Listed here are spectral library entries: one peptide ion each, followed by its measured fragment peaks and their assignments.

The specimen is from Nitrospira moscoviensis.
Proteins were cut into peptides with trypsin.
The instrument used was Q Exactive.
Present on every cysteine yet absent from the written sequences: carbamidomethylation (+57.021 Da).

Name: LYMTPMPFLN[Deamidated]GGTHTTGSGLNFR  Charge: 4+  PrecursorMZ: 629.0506
710.330/999(y14²⁺)  952.477/739(y9)  217.133/647(internal-PF-CO)  1044.619/644  185.164/631  219.148/596  690.392/591  245.127/576(internal-PF)
851.432/512(y8)  249.159/501(a2)  277.153/487(b2)  333.191/439  750.378/402(y7)  1009.489/388  175.119/340(y1)  274.117/326
652.819/311(y13²⁺)  766.877/311(y15²⁺)  247.142/274  362.171/273  701.828/267(y14-NH3²⁺)  701.327/257(y14-H2O²⁺)  213.159/250  737.336/242(b6)
731.408/239  643.814/237(y13-H2O²⁺)  758.371/231(y15-NH3²⁺)  618.323/226  803.473/214  757.872/210(y15-H2O²⁺)  536.271/206(y10-H2O²⁺)  201.105/194(internal-PM-CO)
894.468/194  229.100/193(internal-PM)  242.150/191  751.397/191  545.272/189(y10²⁺)  509.242/177(b4)  239.114/174(internal-TH)  888.934/165(y17²⁺)
1089.534/164(y10)  871.529/163  588.283/155(b5-H2O)  358.212/147(internal-PFL)  341.217/144  233.094/140(internal-MT)  187.086/139  606.306/134(b5)
719.324/131(b6-H2O)  840.903/129  1419.649/121(y14)  448.218/118  246.125/115  1881.421/114  1304.614/114(y13)  387.200/112
973.578/109  1157.565/109  454.302/108  693.362/107(y6)  974.594/103  468.183/103  1847.661/101  436.230/100(y3)
Assignment confidence: 0.99